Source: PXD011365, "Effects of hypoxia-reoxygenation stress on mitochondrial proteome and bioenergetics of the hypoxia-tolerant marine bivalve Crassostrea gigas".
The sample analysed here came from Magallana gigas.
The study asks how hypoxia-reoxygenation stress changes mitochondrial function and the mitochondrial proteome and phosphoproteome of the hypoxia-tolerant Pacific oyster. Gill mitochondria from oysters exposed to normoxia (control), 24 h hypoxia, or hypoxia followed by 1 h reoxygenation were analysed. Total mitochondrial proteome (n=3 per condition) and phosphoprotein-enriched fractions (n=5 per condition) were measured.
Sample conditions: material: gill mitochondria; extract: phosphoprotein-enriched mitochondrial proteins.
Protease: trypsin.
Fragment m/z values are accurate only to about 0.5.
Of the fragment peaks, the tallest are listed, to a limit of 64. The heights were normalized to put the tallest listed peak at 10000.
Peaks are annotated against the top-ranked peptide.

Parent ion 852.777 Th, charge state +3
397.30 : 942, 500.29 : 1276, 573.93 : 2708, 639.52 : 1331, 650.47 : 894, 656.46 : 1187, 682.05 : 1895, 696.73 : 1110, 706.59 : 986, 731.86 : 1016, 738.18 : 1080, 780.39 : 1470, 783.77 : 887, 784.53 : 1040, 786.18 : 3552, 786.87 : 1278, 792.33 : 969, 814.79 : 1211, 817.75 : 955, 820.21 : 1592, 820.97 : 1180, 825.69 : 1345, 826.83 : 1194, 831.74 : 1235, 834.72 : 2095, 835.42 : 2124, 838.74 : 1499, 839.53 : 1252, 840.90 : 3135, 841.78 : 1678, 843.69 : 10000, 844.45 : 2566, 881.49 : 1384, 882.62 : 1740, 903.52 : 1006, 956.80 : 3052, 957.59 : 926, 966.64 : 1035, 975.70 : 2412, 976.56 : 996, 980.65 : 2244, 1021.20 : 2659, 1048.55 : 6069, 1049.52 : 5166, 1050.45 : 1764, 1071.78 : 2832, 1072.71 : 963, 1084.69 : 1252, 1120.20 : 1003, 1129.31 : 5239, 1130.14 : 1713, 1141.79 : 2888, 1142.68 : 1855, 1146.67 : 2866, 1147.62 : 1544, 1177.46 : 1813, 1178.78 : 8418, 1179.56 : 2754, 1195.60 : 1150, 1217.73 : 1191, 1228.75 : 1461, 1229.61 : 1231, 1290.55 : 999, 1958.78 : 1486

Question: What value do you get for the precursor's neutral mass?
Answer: First m/z − 1.00728, then × 3: 2555.309 Da.

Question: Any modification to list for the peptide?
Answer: Modifications to report: none.

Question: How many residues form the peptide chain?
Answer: The peptide is 24 residues long.

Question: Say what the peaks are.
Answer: 1178.78: y22++, 1129.31: y21++, 786.18: y22+++, 956.80: y18++, 1146.67: y11+, 1071.78: y20++, 573.93: y11++, 1021.20: y19++, 1147.62: y11+ iso1, 881.49: b17-H2O++, 1217.73: y12+, 397.30: b4-H2O+, 783.77: y15++

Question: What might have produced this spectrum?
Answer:
#1 VTVDTETEDVHIAPSGQIIAYGIK 0.98

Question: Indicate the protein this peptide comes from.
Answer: Uncharacterized protein (A0A8W8JGM4), residues 230 to 253.